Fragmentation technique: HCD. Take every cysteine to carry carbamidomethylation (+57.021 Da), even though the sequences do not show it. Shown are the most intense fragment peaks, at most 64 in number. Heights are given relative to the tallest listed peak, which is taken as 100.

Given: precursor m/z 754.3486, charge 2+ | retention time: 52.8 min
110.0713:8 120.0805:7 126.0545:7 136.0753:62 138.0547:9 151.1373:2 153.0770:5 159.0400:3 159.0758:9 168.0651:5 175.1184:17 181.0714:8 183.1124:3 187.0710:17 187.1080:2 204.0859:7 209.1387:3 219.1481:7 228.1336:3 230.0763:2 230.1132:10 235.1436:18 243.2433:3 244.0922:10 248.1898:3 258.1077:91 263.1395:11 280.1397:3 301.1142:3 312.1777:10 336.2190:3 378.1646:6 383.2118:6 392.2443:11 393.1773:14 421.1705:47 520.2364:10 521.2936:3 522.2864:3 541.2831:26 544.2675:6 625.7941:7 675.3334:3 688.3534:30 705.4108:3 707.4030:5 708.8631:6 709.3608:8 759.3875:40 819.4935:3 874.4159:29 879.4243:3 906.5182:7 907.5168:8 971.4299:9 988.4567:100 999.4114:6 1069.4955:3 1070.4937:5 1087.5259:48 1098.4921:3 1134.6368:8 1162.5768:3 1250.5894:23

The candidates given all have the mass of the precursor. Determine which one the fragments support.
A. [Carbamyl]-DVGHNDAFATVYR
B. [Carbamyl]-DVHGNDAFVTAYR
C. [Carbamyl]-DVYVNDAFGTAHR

Choice C, [Carbamyl]-DVYVNDAFGTAHR.

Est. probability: 99%
Marked peaks: y9 = 988.4567, b2 = 258.1077, Imm-Y = 136.0753, y10 = 1087.5259, b3 = 421.1705, y7 = 759.3875, y6 = 688.3534, y8 = 874.4159, y5 = 541.2831, y11 = 1250.5894, internal VY-CO = 235.1436, internal DA = 187.0710, y1 = 175.1184, a3 = 393.1773, internal VY = 263.1395, b4 = 520.2364, a2 = 230.1132, y2 = 312.1777, y9-NH3 = 971.4299, internal GT = 159.0758, Imm-H = 110.0713, Imm-F = 120.0805, y11^2 = 625.7941, y10^2 = 544.2675, y3 = 383.2118, y10-NH3 = 1070.4937, internal NDA = 301.1142, b1 = 159.0400, y12^2 = 675.3334, internal ND = 230.0763